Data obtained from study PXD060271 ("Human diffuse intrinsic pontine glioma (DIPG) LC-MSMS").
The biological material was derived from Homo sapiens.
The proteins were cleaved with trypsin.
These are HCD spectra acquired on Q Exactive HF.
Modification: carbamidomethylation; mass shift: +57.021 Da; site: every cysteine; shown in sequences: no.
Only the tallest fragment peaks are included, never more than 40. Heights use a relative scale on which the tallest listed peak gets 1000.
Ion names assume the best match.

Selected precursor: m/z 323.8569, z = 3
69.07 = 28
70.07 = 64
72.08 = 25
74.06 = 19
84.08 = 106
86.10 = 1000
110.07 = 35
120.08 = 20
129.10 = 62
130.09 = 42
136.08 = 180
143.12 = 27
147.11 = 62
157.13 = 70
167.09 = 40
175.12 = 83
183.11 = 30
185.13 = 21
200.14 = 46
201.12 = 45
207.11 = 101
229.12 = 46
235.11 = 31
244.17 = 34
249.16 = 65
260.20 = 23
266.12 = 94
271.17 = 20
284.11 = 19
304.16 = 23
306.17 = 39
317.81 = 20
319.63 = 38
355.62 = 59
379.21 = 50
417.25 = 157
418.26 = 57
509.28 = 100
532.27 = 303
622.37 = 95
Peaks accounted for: y1^2+ = 74.06, immonium K-NH3 = 84.08, immonium L/I = 86.10, immonium F = 120.08, y1-H2O = 129.10, y1-NH3 = 130.09, immonium Y = 136.08, y1 = 147.11, a2 = 157.13, b2 = 185.13, y2-H2O = 200.14, y2-NH3 = 201.12, AY-CO internal = 207.11, AY internal = 235.11, y5 = 622.37
Possible peptides: {"IAYFTRAK": "moderate, 75%"}
Observed mass: 968.549 Da